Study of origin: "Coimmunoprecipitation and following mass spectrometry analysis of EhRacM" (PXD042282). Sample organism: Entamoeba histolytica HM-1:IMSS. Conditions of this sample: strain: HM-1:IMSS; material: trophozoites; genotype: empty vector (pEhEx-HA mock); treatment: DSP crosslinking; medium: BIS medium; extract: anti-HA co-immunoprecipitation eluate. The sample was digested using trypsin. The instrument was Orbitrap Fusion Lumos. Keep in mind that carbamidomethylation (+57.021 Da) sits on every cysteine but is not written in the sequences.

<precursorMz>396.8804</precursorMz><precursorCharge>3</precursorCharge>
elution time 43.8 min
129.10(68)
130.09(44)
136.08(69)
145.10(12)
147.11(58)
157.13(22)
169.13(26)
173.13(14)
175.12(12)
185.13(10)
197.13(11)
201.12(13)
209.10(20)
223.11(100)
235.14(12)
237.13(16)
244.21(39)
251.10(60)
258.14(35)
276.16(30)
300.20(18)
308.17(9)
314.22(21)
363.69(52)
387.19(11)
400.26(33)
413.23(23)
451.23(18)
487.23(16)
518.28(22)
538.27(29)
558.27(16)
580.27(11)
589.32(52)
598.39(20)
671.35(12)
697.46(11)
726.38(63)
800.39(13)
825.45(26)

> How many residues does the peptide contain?
Number of residues: 10.

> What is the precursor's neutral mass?
M = (m/z − 1.00728) × 3 = 1187.619 Da.

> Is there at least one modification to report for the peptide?
The answer is no.

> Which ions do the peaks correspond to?
* 147.11 = y1
* 276.16 = y2
* 518.28 = y4
* 589.32 = y5
* 726.38 = y6
* 363.69 = y6(2+)
* 825.45 = y7
* 413.23 = y7(2+)
* 538.27 = y9(2+)
* 201.12 = b2
* 671.35 = b6
* 129.10 = y1-18
* 130.09 = y1-17
* 258.14 = y2-18
* 387.19 = y3-18
* 173.13 = a2
* 157.13 = AL-28 internal
* 185.13 = AL internal
* 209.10 = HA internal
* 223.11 = SY-28 internal
* 237.13 = VH internal
* 251.10 = SY internal
* 308.17 = VHA internal
* 451.23 = HALE internal
* 487.23 = SYVH internal
* 136.08 = Y immonium

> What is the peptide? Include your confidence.
ISYVHALEEK (almost certain)